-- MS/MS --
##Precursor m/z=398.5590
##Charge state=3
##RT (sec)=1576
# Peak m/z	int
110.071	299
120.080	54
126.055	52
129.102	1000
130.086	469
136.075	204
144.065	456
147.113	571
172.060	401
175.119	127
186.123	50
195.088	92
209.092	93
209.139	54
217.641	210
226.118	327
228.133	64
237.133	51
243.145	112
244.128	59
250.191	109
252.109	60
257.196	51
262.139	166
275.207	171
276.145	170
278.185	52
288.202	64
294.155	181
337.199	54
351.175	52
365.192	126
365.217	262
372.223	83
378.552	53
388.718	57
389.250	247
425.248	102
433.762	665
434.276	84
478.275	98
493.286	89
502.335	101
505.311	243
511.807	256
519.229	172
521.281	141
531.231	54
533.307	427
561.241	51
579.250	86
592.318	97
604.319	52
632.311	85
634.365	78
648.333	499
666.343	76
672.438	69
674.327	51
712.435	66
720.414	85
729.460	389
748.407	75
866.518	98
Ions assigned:
- y(1) +K, 147.113
- y(2) +K, 275.207
- y(3) +N, 389.250
- y(4) +I, 502.335
- y(6) +GL, 672.438
- y(7) +G, 729.460
- y(8) +H, 866.518
- y(8)^2+, 433.762
- y(10)^2+ +GV, 511.807
- b(1) +(+42.01)-E, 172.060
- b(6), 579.250
- y(1)-18, 129.102
- y(1)-17, 130.086
- y(2)-18, 257.196
- y(3)-17, 372.223
- y(7)-17, 712.435
- y(8)-17^2+, 425.248
- b(6)-18, 561.241
- b(7)-18, 674.327
- a(1), 144.065
- int(HG), 195.088
- int(VH-28), 209.139
- int(IN), 228.133
- int(VH), 237.133
- int(NK), 243.145
- int(HGG), 252.109
- int(GVH), 294.155
- int(GVHG), 351.175
- int(HGGL), 365.192
- immonium H, 110.071
Ranked matches:
1) (+42.01)-EGVHGGLINKK [0.99]
Formula: C52H88N16O16 | Precursor error: -1.0 ppm | Protein's organism: Homo sapiens | Measured neutral mass: 1192.655 Da

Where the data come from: Origin (species): Homo sapiens. Experimental condition: clinical group: histologically normal; time: adult; material: platelets; extract: SDS-PAGE gel protein fractionation; method: gel fractionation, LTQ Orbitrap Elite; fraction: 21. Protease: trypsin. For these spectra the fragmentation method was HCD.